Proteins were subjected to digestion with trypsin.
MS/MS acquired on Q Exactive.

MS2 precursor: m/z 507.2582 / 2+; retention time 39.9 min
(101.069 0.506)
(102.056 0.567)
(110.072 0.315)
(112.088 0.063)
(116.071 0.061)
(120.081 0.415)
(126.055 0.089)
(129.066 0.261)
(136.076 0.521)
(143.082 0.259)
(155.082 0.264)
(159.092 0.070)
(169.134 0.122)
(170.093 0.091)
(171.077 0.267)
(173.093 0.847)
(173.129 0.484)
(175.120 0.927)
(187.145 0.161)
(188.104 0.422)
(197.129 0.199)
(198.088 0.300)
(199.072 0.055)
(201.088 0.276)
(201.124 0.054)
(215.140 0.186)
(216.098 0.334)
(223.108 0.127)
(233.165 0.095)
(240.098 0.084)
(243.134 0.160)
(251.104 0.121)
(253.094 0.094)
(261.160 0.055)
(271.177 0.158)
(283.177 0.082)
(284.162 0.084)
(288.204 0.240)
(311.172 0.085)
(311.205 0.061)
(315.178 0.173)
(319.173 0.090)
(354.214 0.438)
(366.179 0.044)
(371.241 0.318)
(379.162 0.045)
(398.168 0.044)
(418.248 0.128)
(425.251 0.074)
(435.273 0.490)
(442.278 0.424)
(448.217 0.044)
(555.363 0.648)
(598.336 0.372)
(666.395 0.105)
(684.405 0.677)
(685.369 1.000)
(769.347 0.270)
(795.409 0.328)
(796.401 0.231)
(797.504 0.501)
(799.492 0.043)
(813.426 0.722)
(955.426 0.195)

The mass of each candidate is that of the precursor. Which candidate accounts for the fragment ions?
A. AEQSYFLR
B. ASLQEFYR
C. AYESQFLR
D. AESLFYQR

Choice A, AEQSYFLR. Matches among the b and y ions: 7 for A, 1 for B, 3 for C and 3 for D.

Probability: 0.99
What each peak is: y5+ (685.369), y1+ (175.120), a2+ (173.093), y6+ (813.426), E immonium (102.056), Y immonium (136.076), y3+ (435.273), F immonium (120.081), y4+ (598.336), b2+ (201.088), y2+ (288.204), y6-NH3+ (796.401), y2-NH3+ (271.177), y3-NH3+ (418.248), R-NH3 immonium (112.088), internal QSY (379.162), b4-H2O+ (398.168)
Probable second peptide in the scan: NTLELAPVR, charge 2, m/z 506.80; its peaks: b2+ (216.098), y3+ (371.241), y4+ (442.278), y5+ (555.363), y6+ (684.405)